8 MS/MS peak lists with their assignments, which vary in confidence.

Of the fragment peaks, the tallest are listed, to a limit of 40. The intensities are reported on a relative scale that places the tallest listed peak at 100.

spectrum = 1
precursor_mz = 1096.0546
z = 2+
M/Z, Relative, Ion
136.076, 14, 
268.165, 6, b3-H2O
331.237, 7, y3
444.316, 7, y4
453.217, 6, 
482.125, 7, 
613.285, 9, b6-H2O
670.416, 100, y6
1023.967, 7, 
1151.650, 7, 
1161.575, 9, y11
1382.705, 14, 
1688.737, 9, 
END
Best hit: LTASEELGDLM[+15.9949]SAADPELAIK as its M+1 isotope [low, 60%]
Observed mass: 2190.095 Da (M+1 peak)

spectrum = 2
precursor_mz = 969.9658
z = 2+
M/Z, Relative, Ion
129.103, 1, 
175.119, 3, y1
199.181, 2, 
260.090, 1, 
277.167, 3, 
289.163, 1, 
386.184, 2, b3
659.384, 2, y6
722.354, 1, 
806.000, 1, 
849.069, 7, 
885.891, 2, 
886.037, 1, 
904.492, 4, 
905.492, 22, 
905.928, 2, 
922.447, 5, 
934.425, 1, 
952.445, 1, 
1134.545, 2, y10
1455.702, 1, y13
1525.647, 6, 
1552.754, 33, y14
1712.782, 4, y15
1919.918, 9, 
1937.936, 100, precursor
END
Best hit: KPC[+57.0215]PPSHSIC[+57.0215]DVSQLGR as its M+1 isotope [high, 90%]
Bond coverage: 6 of 16; Observed mass: 1937.917 Da (M+1 peak); Residues the ladder does not order: K1-P2, P5-H7, S8-D11, V12-G16

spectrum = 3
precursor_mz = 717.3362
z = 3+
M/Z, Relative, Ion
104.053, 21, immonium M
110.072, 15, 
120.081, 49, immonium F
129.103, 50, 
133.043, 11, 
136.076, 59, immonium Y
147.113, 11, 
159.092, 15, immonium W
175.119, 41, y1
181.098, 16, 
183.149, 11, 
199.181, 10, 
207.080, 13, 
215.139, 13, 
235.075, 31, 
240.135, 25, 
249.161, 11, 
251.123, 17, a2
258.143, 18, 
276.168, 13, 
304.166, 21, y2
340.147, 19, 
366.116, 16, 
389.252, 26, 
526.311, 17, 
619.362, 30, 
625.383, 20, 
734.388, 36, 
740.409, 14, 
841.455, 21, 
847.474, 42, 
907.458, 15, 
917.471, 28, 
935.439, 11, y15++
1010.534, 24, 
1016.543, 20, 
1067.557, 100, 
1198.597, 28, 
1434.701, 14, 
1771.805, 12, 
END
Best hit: MFVTMDRYEADWSIVER as its M+2 isotope [very low, 30%]
Observed mass: 2148.987 Da (M+2 peak)

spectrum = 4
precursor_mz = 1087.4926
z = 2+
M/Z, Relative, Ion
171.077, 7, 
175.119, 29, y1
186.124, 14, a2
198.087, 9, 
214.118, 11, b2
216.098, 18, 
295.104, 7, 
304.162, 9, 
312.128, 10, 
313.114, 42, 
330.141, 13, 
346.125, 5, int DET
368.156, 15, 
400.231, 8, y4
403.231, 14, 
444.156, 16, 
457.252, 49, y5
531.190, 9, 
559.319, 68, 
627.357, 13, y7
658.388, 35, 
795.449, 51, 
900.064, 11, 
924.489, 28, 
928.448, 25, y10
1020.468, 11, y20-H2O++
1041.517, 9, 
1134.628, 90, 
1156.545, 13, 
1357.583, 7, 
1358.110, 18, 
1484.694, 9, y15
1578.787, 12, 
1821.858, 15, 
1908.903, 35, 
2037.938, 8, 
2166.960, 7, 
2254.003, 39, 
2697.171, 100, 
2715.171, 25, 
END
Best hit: NVDETEAEQDLGEDAVGPGAR as its M+2 isotope [high, 90%]
Bond coverage: 7 of 20; Observed mass: 2172.971 Da (M+2 peak); Residues the ladder does not order: N1-V2, D3-E6, A7-L11, G12-D14, A15-V16, P18-A20

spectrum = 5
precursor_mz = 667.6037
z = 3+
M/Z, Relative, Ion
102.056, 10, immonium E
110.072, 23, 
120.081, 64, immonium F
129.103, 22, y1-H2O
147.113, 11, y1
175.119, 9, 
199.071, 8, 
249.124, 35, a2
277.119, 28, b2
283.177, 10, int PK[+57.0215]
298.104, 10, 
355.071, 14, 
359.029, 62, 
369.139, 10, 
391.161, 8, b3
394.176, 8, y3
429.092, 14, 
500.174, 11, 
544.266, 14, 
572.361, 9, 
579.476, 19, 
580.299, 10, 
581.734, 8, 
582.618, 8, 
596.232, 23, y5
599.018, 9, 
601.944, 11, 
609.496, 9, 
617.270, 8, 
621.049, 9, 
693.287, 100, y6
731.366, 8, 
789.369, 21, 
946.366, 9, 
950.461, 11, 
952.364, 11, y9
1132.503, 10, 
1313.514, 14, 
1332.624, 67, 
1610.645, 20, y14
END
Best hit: FENPK[+57.0215]C[+57.0215]SEGSDPSDSC[+57.0215]K [very low, 35%]
Observed mass: 1999.789 Da

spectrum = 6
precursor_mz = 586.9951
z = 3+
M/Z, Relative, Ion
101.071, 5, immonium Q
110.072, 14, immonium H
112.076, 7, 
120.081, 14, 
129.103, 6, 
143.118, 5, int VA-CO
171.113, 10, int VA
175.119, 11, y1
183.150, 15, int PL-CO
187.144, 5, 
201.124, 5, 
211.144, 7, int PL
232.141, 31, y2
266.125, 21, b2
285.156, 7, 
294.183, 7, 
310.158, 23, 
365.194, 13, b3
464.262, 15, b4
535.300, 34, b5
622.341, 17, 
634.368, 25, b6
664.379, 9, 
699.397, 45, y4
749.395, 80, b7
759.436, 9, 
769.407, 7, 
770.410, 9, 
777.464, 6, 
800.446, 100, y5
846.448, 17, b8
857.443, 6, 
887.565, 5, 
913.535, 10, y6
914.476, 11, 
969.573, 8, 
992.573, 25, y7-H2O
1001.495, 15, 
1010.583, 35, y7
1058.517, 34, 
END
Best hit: HQVVAVDPLTLK[+226.0776]GR [high, 90%]
Bond coverage: 11 of 13; Observed mass: 1757.963 Da; Residues the ladder does not order: H1-Q2, L11-K12

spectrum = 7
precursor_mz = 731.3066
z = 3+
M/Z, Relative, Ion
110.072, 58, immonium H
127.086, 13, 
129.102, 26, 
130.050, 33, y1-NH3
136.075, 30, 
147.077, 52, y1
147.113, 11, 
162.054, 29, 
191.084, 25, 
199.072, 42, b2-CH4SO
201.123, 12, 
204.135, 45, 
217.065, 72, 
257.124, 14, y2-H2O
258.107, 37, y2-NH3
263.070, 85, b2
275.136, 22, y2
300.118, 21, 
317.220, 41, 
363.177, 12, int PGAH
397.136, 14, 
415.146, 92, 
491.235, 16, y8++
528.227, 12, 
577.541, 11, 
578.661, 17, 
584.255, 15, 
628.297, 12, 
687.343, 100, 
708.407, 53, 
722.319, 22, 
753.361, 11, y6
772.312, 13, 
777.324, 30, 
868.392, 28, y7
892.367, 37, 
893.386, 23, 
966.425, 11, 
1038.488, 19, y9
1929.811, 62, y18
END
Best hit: M[+15.9949]DPGAHQGNDN[+0.9840]GLDNNHLQQ [moderate, 75%] / M[+15.9949]DPGAHQGN[+0.9840]DNGLDNNHLQQ [very low, 10%]
Observed mass: 2190.898 Da

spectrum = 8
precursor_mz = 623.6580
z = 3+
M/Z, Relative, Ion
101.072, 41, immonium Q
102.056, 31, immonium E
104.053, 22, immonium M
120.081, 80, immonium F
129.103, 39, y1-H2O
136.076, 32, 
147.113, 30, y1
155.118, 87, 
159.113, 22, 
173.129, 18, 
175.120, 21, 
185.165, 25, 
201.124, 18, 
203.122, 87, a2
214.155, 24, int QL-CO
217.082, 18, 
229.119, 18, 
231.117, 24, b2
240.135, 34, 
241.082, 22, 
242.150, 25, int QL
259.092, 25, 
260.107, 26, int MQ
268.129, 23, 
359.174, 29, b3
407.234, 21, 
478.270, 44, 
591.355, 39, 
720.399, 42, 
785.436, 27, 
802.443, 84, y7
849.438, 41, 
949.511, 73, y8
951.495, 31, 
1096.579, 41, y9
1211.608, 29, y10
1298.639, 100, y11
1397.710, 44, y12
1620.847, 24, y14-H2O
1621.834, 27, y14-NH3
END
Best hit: VMQLVSDFFGGK[+57.0215]ELNK [moderate, 65%] / VMQLVSDFFGGKE[+57.0215]LNK [very low, 5%]
The peaks do not settle the modification site.
Observed mass: 1867.952 Da

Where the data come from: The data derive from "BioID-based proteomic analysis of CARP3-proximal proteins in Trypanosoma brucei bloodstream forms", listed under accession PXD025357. Sample origin: Trypanosoma brucei. The protease used was trypsin. The spectra were recorded on Q Exactive. These are deconvoluted peaks, so an ion of higher charge, the precursor included, can appear at its 1+ m/z.